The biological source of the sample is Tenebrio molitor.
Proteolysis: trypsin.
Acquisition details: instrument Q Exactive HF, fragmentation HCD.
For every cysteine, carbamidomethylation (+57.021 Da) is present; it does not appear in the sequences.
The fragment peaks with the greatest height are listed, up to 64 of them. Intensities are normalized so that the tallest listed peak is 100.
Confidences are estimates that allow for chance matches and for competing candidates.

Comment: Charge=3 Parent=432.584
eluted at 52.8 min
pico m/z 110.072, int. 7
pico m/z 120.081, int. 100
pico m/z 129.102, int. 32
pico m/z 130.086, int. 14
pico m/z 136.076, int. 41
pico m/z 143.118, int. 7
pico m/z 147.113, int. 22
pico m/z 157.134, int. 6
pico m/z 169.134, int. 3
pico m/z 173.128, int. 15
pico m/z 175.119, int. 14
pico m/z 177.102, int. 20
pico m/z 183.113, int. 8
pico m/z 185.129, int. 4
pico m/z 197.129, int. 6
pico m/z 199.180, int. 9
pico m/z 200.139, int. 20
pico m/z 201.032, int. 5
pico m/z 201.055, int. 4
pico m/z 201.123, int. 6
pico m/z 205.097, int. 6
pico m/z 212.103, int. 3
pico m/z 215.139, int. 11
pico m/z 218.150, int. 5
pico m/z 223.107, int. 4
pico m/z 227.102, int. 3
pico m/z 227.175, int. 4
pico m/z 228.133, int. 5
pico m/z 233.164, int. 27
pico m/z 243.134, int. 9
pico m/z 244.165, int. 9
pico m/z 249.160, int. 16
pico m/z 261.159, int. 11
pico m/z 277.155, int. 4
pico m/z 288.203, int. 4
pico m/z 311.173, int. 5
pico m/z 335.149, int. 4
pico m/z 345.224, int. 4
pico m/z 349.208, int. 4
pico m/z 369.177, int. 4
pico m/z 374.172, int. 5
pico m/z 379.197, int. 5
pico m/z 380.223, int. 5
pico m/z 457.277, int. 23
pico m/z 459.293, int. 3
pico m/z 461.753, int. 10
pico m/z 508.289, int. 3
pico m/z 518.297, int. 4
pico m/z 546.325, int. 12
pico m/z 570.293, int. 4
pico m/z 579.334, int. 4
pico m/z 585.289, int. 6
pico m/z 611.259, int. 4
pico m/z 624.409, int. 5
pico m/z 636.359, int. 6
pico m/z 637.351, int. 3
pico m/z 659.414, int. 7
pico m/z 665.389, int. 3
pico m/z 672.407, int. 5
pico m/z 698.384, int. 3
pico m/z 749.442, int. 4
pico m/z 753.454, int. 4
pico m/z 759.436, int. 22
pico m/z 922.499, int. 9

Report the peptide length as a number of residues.
12 residues.

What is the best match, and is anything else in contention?
FLLYSSKPGGVK (99%)

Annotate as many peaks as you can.
120.081 imm(F), 129.102 y1-H2O+, 130.086 y1-NH3+, 136.076 imm(Y), 147.113 y1+, 199.180 int. LL-CO, 212.103 int. PGG, 227.175 int. LL, 233.164 a2+, 249.160 int. LY-CO, 261.159 b2+, 277.155 int. LY, 311.173 int. PGGV, 380.223 y8++, 457.277 y5+, 461.753 y9++, 518.297 y10++, 672.407 y7+, 759.436 y8+, 922.499 y9+

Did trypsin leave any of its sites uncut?
Zero missed sites.

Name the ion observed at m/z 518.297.
That's y10++ at m/z 518.297, in other words the last 10 residues (LYSSKPGGVK), charge 2+.

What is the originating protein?
Uncharacterized protein (GEV33_005291, A0A8J6HN71), residues 474 to 485.